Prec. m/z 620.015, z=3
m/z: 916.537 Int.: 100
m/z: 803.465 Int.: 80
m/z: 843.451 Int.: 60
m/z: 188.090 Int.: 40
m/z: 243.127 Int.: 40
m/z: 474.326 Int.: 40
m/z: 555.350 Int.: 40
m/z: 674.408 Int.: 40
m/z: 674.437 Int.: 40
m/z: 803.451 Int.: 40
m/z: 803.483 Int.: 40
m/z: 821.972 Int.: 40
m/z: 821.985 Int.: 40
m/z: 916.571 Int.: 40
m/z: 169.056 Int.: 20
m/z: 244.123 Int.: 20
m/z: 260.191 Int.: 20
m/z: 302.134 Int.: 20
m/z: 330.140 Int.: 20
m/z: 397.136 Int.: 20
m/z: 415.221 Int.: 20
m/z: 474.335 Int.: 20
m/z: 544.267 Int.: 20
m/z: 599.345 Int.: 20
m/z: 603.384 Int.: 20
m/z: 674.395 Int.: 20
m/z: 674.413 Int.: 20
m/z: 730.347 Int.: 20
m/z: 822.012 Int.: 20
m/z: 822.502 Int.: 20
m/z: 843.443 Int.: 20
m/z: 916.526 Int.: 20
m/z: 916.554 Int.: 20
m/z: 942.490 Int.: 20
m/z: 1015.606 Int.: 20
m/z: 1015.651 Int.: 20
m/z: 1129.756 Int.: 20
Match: NTGDVDKLVLEAETILK, 0.90
Molecular formula: C81H140N20O29
Share of listed intensity explained: 32%
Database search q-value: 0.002
Source protein: ATP synthase subunit b', chloroplastic (ATPF2, A8J785)
Protein's organism: Chlamydomonas reinhardtii
Observed mass: 1857.023 Da
Stretches of unproven order: N1-T2, G3-K7, A12-E13, T14-K17
Peak assignments: AET internal = 302.134 | AETI internal = 415.221 | y4 = 474.326 | y6 = 674.408 | b7 = 730.347 | y7 = 803.451 | y15^2 = 821.972 | y8 = 916.537 | b9 = 942.490 | y9 = 1015.606

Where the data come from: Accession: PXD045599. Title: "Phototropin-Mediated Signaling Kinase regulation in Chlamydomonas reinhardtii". The sample analysed here came from Chlamydomonas reinhardtii. The sample was digested using trypsin. The data come from TripleTOF 5600.